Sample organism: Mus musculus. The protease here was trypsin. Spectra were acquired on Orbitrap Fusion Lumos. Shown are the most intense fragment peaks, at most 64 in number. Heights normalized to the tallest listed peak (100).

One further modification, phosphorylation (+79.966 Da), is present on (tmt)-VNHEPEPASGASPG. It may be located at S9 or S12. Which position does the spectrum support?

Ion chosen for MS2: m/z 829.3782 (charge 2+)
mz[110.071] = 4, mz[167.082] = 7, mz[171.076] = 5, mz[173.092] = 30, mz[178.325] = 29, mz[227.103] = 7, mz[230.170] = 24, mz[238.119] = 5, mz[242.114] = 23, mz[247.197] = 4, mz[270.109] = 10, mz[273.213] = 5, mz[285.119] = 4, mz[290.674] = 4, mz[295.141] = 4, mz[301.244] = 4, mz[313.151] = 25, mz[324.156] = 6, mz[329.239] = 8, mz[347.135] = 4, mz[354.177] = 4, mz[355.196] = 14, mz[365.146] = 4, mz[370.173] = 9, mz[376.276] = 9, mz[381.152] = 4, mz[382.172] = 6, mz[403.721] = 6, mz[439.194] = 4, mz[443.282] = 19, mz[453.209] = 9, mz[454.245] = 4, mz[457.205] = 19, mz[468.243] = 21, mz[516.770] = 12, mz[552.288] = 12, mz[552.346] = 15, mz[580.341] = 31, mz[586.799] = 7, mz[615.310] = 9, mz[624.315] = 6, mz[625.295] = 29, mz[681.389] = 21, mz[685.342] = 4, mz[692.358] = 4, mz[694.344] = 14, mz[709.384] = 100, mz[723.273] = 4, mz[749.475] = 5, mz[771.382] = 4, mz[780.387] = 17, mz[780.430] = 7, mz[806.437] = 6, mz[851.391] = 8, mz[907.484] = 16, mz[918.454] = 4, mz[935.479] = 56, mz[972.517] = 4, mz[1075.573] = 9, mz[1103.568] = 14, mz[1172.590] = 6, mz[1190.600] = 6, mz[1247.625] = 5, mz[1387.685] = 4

The site is S12, that is, (tmt)-VNHEPEPASGAS(ph)PG. When tested against b10++ at 624.315, b9 at 1190.600 and b10 at 1247.625, the placement at S12 holds and the placement at S9 does not.

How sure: 99%
Fragment ions:
b4: 709.384
b6: 935.479
b3: 580.341
y2: 173.092
y8-H3PO4: 625.295
y4-H3PO4: 313.151
cleaved tag: 230.170
y3-H3PO4: 242.114
a4: 681.389
b2: 443.282
y6-H3PO4: 457.205
parent-H3PO4++: 780.387
a6: 907.484
a3: 552.346
b12-H3PO4++: 694.344
b8: 1103.568
b7++: 516.770
b8++: 552.288
y5-H3PO4: 370.173
a8: 1075.573
b10-H2O++: 615.310
y10-H3PO4: 851.391
b1: 329.239
internal EP: 227.103
b9-H2O++: 586.799
b10++: 624.315
b9-H2O: 1172.590
b5: 806.437
b9: 1190.600
internal PEP: 324.156
b10: 1247.625
internal NHE: 381.152
b6-NH3: 918.454
b12-H3PO4: 1387.685
b4-NH3: 692.358
a1: 301.244
y8: 723.273
immonium H: 110.071